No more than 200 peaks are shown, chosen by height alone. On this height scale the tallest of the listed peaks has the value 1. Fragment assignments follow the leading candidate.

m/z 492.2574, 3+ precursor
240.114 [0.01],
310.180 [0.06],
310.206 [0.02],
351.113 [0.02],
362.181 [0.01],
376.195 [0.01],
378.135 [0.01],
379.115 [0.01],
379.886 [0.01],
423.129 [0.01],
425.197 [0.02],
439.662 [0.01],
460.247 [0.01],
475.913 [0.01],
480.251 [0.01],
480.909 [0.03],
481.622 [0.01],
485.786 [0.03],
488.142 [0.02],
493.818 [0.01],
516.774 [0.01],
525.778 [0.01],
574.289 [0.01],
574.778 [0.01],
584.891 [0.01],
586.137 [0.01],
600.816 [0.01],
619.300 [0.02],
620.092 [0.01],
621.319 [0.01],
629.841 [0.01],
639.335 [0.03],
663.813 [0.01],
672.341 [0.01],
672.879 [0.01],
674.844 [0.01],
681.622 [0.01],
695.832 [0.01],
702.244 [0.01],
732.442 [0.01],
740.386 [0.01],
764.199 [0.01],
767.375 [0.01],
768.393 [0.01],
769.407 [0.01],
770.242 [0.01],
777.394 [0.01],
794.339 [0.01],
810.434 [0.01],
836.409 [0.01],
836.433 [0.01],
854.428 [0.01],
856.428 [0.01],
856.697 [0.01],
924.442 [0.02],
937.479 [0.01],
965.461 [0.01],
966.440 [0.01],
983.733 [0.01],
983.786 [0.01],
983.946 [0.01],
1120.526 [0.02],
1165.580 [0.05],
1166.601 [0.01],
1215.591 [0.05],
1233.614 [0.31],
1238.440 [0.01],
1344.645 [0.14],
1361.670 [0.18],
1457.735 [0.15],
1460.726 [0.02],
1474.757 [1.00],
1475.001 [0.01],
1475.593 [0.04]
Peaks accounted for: y2 (310.180) | y3 (425.197) | b8-18^2 (516.774) | b8^2 (525.778) | b9-18^2 (574.289) | b9-17^2 (574.778) | y4-18 (621.319) | y4 (639.335) | y10-18^2 (672.341) | y6-18 (836.409) | b7 (836.433) | y6 (854.428) | y7-18 (965.461) | y7-17 (966.440) | y8 (1120.526) | b9 (1165.580) | y9-18 (1215.591) | y9 (1233.614) | y10-17 (1344.645) | y10 (1361.670) | p (1474.757)
Suggested sequence: LQLHESQK[hydroxyisobutyryl]DYK
Confidence: 0.90
Also possible: none found
Modified residues: hydroxyisobutyrylation on K8
Formula: C65H103N17O22
Intensity explained: 73%
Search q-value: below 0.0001
Protein match: Src substrate cortactin (Cttn, Q60598)
Taxon: Mus musculus
Neutral mass: 1473.750 Da

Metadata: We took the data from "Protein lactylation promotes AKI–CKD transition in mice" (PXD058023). Organism of origin: Mus musculus. Experimental condition: material: kidney. Digestion protease: trypsin. Recorded on timsTOF Pro. Peaks come from MaxQuant's processed lists, in which most multiply charged fragments are given as 1+.